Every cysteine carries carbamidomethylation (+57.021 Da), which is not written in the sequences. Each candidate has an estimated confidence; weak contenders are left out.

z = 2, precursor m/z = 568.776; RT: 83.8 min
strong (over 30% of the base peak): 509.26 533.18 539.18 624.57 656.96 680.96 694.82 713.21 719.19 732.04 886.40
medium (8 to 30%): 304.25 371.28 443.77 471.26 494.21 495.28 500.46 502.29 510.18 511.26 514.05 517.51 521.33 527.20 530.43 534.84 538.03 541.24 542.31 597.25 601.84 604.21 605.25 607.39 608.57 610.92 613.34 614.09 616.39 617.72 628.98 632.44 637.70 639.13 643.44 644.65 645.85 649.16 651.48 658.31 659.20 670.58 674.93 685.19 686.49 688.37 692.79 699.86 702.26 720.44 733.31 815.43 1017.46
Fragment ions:
mz,ion
607.39,y5
720.44,y6
530.43,b5
686.49,b6
815.43,b7
886.40,b8
1017.46,b9
509.26,b9(2+)
Peptide call: DGMLLREAMT (confidence 0.90)
Modifications: none
Chemical formula: C46H81N13O16S2
Theoretical neutral mass: 1135.5366 Da
Intensity explained: 13%
Cleavages seen: 6 of 9
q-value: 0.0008
Protein: Probable pre-mRNA-splicing factor ATP-dependent RNA helicase prp43 (prp43, O42945)
Protein positions: 175-184
Species: Schizosaccharomyces pombe
Precursor neutral mass: 1135.537 Da
Residues whose order the peaks leave open: D1-L4

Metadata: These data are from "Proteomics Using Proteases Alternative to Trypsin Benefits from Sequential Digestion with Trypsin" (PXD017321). The sample is from Schizosaccharomyces pombe OY26. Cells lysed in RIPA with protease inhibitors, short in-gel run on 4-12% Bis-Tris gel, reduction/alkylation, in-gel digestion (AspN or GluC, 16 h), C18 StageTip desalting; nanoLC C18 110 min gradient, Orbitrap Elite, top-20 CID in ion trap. Conditions of this sample: strain: oy26; material: whole cell lysate; extract: in-gel digest with AspN. The digestion used Asp-N. Acquisition: CID on LTQ Orbitrap Elite. MS2 resolution: low (0.5 m/z tolerance).